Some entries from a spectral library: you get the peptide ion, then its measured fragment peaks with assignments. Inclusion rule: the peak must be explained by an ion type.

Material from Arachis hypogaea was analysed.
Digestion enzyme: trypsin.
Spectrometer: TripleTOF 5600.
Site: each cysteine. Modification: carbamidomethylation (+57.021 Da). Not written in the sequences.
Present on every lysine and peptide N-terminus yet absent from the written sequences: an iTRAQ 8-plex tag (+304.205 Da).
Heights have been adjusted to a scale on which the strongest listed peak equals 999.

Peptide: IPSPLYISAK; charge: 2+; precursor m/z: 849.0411
136.077 37 Y immonium
390.302 160 a1
418.297 999 b1
451.318 111 y1
522.359 59 y2
558.290 54 int(PSPLY)
609.392 156 y3
722.470 77 y4
885.536 84 y5
975.594 40 b6
1095.682 37 y7
1182.696 37 y8
1261.760 24 y9-H2O
1279.751 464 y9
Match confidence: 99%

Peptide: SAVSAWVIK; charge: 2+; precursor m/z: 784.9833
364.246 37 a1
435.295 36 a2
445.273 54 b2-H2O
451.319 280 y1
463.287 87 b2
534.357 42 a3
562.359 64 b3
564.411 87 y2
649.381 38 b4
663.471 45 y3
702.396 34 b5-H2O
775.990 34 precursor-H2O(2+)
849.533 53 y4
906.490 45 b6
920.591 39 y5
1005.557 42 b7
1007.631 45 y6
1106.693 36 y7
1177.715 43 y8
1568.967 999 precursor
Match confidence: 99%

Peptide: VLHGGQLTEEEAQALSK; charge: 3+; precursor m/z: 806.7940
110.072 332 H immonium
305.213 349 cleaved tag
360.141 114 int(TEE)
404.274 999 b1
489.370 104 a2
517.360 934 b2
538.352 732 y2
651.441 540 y3
654.422 278 b3
684.881 331 b10(2+)
711.437 275 b4
722.467 533 y4
749.399 392 b11(2+)
768.467 260 b5
784.913 245 b12(2+)
833.505 156 y5-NH3
850.528 296 y5
868.530 129 a6
896.528 741 b6
921.559 310 y6
1009.623 304 b7
1050.613 106 y7
1092.642 593 b8-H2O
1110.643 199 b8
1221.671 252 b9-H2O
1239.687 234 b9
1368.723 157 b10
1479.765 125 b11-H2O
1497.783 198 b11
1696.872 375 b13
1767.931 228 b14
Match confidence: 99%